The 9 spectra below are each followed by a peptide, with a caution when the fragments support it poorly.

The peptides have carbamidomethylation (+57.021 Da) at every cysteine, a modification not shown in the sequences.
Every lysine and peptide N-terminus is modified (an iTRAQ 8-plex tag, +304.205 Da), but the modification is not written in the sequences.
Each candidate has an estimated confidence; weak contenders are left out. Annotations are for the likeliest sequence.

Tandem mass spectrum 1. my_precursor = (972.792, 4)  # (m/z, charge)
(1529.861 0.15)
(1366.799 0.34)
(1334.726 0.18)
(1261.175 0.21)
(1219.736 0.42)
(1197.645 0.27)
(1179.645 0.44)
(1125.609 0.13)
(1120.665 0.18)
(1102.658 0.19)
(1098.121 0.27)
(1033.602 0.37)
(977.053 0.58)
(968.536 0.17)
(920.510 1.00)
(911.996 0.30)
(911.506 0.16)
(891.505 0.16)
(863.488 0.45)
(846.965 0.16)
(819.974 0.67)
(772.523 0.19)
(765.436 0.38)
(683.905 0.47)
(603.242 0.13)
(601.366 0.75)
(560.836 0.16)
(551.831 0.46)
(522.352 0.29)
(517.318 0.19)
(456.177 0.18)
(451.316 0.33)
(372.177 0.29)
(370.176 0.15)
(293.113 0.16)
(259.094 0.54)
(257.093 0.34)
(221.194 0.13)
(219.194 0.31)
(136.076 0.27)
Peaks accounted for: 451.316: y1; 522.352: y2; 819.974: y9++; 863.488: y10++; 920.510: y11++; 977.053: y12++; 1033.602: y13++; 1098.121: y14++; 1179.645: y15++; 1261.175: y16++; 1334.726: y17++; 772.523: b5; 1120.665: b8; 1219.736: b9; 1366.799: b10; 1529.861: b11; 911.506: y11-H2O++; 911.996: y11-NH3++; 968.536: y12-NH3++; 1102.658: b8-H2O; 293.113: internal YE; 456.177: internal YYE; 603.242: internal FYYE; 136.076: imm. Y
Interpretation: LGLALNFSVFYYEILNSPDKACQIAK selected as M+1 - 0.99

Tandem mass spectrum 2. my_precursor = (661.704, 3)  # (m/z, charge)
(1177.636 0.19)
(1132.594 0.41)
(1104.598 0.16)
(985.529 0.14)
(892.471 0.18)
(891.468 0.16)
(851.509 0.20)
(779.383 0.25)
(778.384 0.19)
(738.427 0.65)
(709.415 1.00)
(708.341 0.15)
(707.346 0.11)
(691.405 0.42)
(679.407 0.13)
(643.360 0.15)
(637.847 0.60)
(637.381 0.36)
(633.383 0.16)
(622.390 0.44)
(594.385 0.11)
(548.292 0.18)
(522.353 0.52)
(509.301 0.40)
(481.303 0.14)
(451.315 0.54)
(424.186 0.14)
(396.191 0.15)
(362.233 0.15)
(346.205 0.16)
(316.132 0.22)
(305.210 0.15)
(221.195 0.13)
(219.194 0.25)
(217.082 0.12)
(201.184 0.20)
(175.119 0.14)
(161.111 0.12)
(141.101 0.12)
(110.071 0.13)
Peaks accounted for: 451.315: y1; 522.353: y2; 637.381: y3; 738.427: y4; 851.509: y5; 637.847: y8++; 362.233: b1; 509.301: b2; 622.390: b3; 709.415: b4; 985.529: b6; 1132.594: b7; 691.405: b4-H2O; 481.303: a2; 594.385: a3; 1104.598: a7; 217.082: internal TD; 424.186: internal P[Oxidation]YF; 305.210: tag ion
Interpretation: GFISP[Oxidation]YFITDAK - 0.70

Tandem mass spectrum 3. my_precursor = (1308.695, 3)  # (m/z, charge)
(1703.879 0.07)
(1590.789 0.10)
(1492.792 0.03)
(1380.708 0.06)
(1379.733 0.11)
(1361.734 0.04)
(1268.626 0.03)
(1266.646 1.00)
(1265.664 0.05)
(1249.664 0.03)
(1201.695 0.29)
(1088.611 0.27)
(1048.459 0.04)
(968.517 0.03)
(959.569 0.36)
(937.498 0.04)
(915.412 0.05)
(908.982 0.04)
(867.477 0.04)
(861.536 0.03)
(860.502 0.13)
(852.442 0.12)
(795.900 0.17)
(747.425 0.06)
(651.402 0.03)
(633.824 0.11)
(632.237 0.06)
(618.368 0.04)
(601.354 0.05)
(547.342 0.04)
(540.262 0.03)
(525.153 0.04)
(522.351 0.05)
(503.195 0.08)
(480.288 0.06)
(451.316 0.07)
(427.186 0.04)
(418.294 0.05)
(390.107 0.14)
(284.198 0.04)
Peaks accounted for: 451.316: y1; 522.351: y2; 651.402: y3; 867.477: y5; 968.517: y6; 1266.646: y9; 633.824: y9++; 1379.733: y10; 1492.792: y11; 418.294: b1; 547.342: b2; 618.368: b3; 747.425: b4; 860.502: b5; 959.569: b6; 1088.611: b7; 1201.695: b8; 1361.734: b9; 1590.789: b11; 1703.879: b12; 284.198: internal ILG; 390.107: internal CND
Interpretation: IEAELVEICNDILGIIEDSLIPNSTSEEAK selected as M+1 - 0.99

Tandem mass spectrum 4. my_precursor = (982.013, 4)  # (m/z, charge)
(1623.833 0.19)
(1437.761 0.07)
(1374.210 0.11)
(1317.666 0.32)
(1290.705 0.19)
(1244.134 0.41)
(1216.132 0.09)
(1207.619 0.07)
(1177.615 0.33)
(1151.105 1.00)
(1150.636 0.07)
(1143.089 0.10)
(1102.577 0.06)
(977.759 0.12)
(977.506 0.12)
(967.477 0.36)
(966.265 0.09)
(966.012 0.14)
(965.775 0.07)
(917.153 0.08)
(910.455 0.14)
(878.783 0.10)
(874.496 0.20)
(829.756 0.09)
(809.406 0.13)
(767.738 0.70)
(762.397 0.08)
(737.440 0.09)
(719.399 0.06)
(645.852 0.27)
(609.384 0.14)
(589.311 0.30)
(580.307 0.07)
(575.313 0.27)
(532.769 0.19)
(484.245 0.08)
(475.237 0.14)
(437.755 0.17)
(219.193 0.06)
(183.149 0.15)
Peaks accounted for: 609.384: y3; 737.440: y4; 874.496: y5; 437.755: y5++; 1102.577: y17++; 1151.105: y18++; 767.738: y18+++; 1244.134: y20++; 829.756: y20+++; 1317.666: y21++; 878.783: y21+++; 1374.210: y22++; 580.307: b2; 809.406: b4; 910.455: b5; 967.477: b6; 1177.615: b8; 1290.705: b9; 1437.761: b10; 1623.833: b12; 977.506: parent-NH3++++; 977.759: parent-NH3++++ isotope
Interpretation: M[Oxidation]QTQTGPIIFGEPGTNGQHAFYQLIHQGTK selected as M+1 - 0.90

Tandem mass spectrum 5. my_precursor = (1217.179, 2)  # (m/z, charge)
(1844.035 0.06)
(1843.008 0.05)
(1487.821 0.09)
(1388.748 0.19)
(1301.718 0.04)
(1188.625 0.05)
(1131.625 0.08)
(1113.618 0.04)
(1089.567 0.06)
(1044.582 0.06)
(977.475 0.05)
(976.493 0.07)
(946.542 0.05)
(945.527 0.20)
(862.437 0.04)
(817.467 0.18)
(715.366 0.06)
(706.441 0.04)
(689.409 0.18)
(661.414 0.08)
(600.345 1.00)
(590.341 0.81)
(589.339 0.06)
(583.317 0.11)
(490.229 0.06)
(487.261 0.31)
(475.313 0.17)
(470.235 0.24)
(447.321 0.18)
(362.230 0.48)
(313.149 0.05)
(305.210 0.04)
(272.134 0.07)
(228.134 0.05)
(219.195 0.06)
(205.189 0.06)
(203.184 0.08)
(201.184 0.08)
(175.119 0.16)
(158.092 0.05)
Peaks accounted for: 175.119: y1; 487.261: y4; 600.345: y5; 715.366: y6; 862.437: y7; 976.493: y8; 1089.567: y9; 1188.625: y10; 1301.718: y11; 1388.748: y12; 1487.821: y13; 1843.008: y16; 362.230: b1; 475.313: b2; 590.341: b3; 689.409: b4; 817.467: b5; 945.527: b6; 1044.582: b7; 1131.625: b8; 158.092: y1-NH3; 272.134: y2-NH3; 470.235: y4-NH3; 583.317: y5-NH3; 1113.618: b8-H2O; 447.321: a2; 661.414: a4; 228.134: internal VQ; 313.149: internal PTN; 490.229: internal INFD; 305.210: tag ion
Interpretation: GIDVQQVSLVINFDLPTNR selected as M+1 - 0.99

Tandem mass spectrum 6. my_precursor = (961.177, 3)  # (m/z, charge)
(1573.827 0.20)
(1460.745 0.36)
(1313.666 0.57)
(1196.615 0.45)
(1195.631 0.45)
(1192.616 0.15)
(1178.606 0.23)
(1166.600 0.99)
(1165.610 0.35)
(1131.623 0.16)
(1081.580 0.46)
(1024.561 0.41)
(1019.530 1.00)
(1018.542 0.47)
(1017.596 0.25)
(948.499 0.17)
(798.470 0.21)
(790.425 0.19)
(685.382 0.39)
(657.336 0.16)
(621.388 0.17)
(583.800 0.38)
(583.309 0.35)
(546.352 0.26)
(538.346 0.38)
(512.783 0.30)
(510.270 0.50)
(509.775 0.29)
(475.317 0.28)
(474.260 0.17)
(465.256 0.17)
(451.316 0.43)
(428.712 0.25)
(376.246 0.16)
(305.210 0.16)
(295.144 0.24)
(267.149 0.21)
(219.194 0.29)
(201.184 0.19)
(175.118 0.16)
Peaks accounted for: 451.316: y1; 538.346: y2; 685.382: y3; 798.470: y4; 1024.561: y6; 512.783: y6++; 1081.580: y7; 1195.631: y8; 376.246: b1; 475.317: b2; 546.352: b3; 790.425: b5; 948.499: b7; 1019.530: b8; 1166.600: b9; 1313.666: b10; 1460.745: b11; 1573.827: b12; 621.388: y3-CH4SO; 1131.623: y8-CH4SO; 1178.606: y8-NH3; 267.149: internal FF-CO; 295.144: internal FF; 305.210: tag ion
Interpretation: AVAN[Deamidated]ETGAFFFLINGPEIM[Oxidation]SK - 0.95

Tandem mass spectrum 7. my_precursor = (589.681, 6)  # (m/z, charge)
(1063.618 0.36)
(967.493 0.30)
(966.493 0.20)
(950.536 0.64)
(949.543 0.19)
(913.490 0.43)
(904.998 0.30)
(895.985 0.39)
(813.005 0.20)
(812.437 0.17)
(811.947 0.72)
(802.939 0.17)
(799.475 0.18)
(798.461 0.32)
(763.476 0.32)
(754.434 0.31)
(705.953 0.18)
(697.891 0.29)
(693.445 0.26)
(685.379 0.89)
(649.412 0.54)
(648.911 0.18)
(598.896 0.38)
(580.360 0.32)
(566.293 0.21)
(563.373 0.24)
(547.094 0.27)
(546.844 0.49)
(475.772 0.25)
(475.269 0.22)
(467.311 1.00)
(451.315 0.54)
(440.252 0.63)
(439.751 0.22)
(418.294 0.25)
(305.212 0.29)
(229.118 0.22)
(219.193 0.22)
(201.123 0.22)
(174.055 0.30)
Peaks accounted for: 451.315: y1; 580.360: y2; 693.445: y3; 563.373: y4++; 598.896: y5++; 649.412: y6++; 705.953: y7++; 763.476: y8++; 813.005: y9++; 418.294: b1; 697.891: b10++; 754.434: b11++; 811.947: b12++; 904.998: b14++; 802.939: b12-H2O++; 895.985: b14-H2O++; 305.212: tag ion
Interpretation: ITGM[Oxidation]AFRVPTIDVSVVDLTAKLEK selected as M+1 - 0.95

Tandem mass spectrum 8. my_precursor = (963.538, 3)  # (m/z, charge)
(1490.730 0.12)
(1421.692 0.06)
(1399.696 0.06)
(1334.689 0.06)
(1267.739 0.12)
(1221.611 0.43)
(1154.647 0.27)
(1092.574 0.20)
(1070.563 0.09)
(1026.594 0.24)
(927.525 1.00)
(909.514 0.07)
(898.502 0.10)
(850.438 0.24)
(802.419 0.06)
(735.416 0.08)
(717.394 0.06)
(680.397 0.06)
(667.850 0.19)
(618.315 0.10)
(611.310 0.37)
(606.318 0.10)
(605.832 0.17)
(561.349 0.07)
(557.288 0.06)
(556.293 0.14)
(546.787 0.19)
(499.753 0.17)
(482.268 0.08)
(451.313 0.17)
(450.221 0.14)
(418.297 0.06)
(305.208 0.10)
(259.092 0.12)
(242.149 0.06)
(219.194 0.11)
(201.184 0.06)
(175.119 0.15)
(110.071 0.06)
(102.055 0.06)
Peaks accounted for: 175.119: y1; 618.315: y6; 717.394: y7; 927.525: y9; 1026.594: y10; 1154.647: y11; 1267.739: y12; 735.416: b4; 850.438: b5; 1092.574: b7; 1221.611: b8; 1334.689: b9; 909.514: y9-H2O; 1490.730: b11-H2O; 242.149: internal LQ; 259.092: internal EE; 102.055: imm. E
Interpretation: TTVEDIEELSSLLQVPLVAGTVN[Deamidated]R - 0.95

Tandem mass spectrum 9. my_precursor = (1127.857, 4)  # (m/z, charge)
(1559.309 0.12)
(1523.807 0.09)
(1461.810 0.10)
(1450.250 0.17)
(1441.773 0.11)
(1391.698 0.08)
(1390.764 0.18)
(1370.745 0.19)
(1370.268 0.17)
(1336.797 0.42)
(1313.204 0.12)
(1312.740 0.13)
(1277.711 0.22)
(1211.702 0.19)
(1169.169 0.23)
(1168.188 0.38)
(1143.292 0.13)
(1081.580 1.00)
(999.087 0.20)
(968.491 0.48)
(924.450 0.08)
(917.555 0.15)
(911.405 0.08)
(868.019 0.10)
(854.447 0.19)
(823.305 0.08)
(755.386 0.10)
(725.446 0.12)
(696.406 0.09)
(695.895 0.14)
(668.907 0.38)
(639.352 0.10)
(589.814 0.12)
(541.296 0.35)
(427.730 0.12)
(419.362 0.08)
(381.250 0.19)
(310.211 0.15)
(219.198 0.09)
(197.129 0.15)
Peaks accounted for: 1336.797: y7; 668.907: y7++; 725.446: y8++; 868.019: y11++; 917.555: y12++; 999.087: y13++; 1168.188: y16++; 1211.702: y17++; 1312.740: y19++; 1370.268: y20++; 1450.250: y21++; 1523.807: y22++; 1559.309: y23++; 755.386: b4; 854.447: b5; 968.491: b6; 1081.580: b7; 1277.711: b9; 1390.764: b10; 1461.810: b11; 1441.773: y21-NH3++; 197.129: internal PV; 310.211: internal IPV; 381.250: internal PVIA
Interpretation: EASYVNIPVIAFCDSDSPLQYVDVAIPANNKGK selected as M+1 - 0.99

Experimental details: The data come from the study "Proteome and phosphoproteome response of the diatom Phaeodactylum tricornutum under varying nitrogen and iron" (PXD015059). Sample species: Phaeodactylum tricornutum. Digestion was done with trypsin. Analysis was carried out on LTQ Orbitrap Velos.